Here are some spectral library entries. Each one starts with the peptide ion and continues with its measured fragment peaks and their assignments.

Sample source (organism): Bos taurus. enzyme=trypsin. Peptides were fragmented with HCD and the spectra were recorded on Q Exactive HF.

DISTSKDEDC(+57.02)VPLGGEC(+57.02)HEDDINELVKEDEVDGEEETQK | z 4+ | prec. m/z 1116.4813
124.0730/20; 129.1022/68 <y1-H2O>; 147.1124/26 <y1>; 201.1234/100 <a2>; 227.4796/25; 229.1186/49 <b2>;
258.1455/29 <y2-NH3>; 376.2192/39 <y3>; 399.1865/24 <b4-H2O>; 486.2213/19 <b5-H2O>; 505.2576/27 <y4>; 634.3079/21 <y5>;
726.3737/22; 733.8002/19; 747.3221/27; 768.3351/67 <y13++>; 817.8795/22 <y14++>; 820.3654/96 <y7>;
834.3348/20; 876.3991/24 <b8>; 935.3869/81 <y8>; 991.4210/61 <b9>; 1002.0990/26; 1034.4535/54 <y9>;
1035.4790/32; 1052.4907/25 <y18++>; 1059.7068/21; 1059.9596/37; 1060.4442/56; 1066.4536/24;
1071.8123/87 <y28+++>; 1088.4949/20; 1098.5105/20; 1099.5377/27; 1101.1517/26; 1107.9941/28;
1112.2236/36 <precursor-NH3++++>; 1112.4860/61; 1151.4489/44 <b10>; 1152.4731/24; 1163.5098/36 <y10>; 1180.4871/22 <b21++>;
1223.5248/27 <y21-NH3++>; 1232.5343/33 <b11-H2O>; 1250.5177/99 <b11>; 1252.5360/25; 1278.5470/86 <y11>; 1294.5472/26;
1301.0591/20; 1301.5865/29; 1320.5741/20 <y34+++>; 1350.5646/21; 1358.5646/41 <b24++>; 1359.5071/59;
1407.5726/89 <y12>; 1409.5959/21; 1412.9467/21; 1415.1084/27 <b25++>; 1464.6328/33 <b26++>; 1466.6230/23;
1502.1512/26 <y26++>; 1535.6664/64 <y13>; 1607.1942/52 <y28++>; 1678.7286/20
P(correct): 0.99

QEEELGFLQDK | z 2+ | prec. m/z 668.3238
110.0710/33; 120.0790/48 <imm F>; 129.1001/74 <y1-H2O>; 130.0842/15 <y1-NH3>; 136.0735/17; 147.1131/39 <y1>;
155.0818/23; 157.1316/14; 158.0973/19; 175.1184/36; 183.1472/20; 185.1264/19;
191.1176/28; 199.1070/13; 199.1806/27; 201.1224/20; 203.1211/39; 212.1026/13;
213.0862/16; 219.1125/16; 227.1019/18; 227.4780/16; 230.1136/18 <a2>; 240.0971/14 <b2-H2O>;
241.0820/39 <b2-NH3>; 249.0986/35; 251.1488/14; 258.1073/14 <b2>; 259.0907/20; 262.1384/18 <y2>;
267.1086/41; 294.1781/17; 302.1451/16; 338.1437/22; 370.1174/15 <b3-NH3>; 373.1644/17 <y3-NH3>;
448.2546/100; 458.2957/59; 503.2793/27 <y4>; 553.7996/17; 559.2852/33; 604.3455/27;
650.3300/20; 659.3207/24 <precursor-H2O++>; 659.8424/31; 707.3713/59 <y6>; 708.3583/20; 773.4008/21;
805.3557/14; 820.4575/26 <y7>; 837.4182/18; 886.4984/36; 902.4055/15; 942.5166/13;
999.5832/44; 1036.4536/14; 1037.4552/15; 1070.6198/87; 1078.5269/13 <y9>; 1091.5242/20;
1108.5295/20; 1109.5116/14; 1118.4833/15; 1162.5967/13
P(correct): 0.99

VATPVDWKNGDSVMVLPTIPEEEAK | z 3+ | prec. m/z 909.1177
112.6161/5; 143.1170/4 <a2>; 171.1126/18 <b2>; 173.1287/4; 181.0976/7 <int. TP-H2O>; 197.1276/5 <int. PV>;
199.1071/8 <int. TP>; 203.1224/4 <int. VM-CO>; 218.1515/3 <y2>; 227.4844/4; 231.1154/5 <int. VM>; 272.1610/10 <b3>;
294.1799/5; 312.1540/6 <int. PVD>; 476.2329/5 <y4>; 485.1880/8 <int. PEEE>; 498.2417/3; 507.2601/18 <y9++>;
536.2576/3; 556.2268/4 <int. PEEEA>; 577.7811/3; 584.2773/3; 602.2756/4; 615.7764/4;
626.3295/3 <int. PVDWK>; 627.2947/5 <b12-NH3++>; 636.3048/4; 650.3200/3; 662.8303/3; 666.3051/3;
671.8378/4; 676.8266/7 <b13-NH3++>; 684.3204/4 <y6-H2O>; 685.8301/5; 701.8328/3; 702.3285/71 <y6>;
733.3169/6; 742.3502/4 <b14-NH3++>; 751.3633/6; 769.3829/5 <b7>; 796.3618/5; 815.4106/9 <y7>;
832.3941/3; 867.4150/3; 893.4496/3; 903.3982/4; 916.4620/8 <y8>; 995.5071/5 <y9-H2O>;
1013.5127/100 <y9>; 1099.4982/9; 1126.5972/17 <y10>; 1133.4993/4; 1184.5874/4; 1205.5952/4;
1225.6588/6 <y11>; 1230.5494/7; 1231.5713/3; 1253.5887/3 <b12-NH3>; 1271.5897/6; 1329.6173/6;
1356.6976/7 <y12>; 1370.6627/10; 1442.7032/4; 1501.7056/8
P(correct): 0.90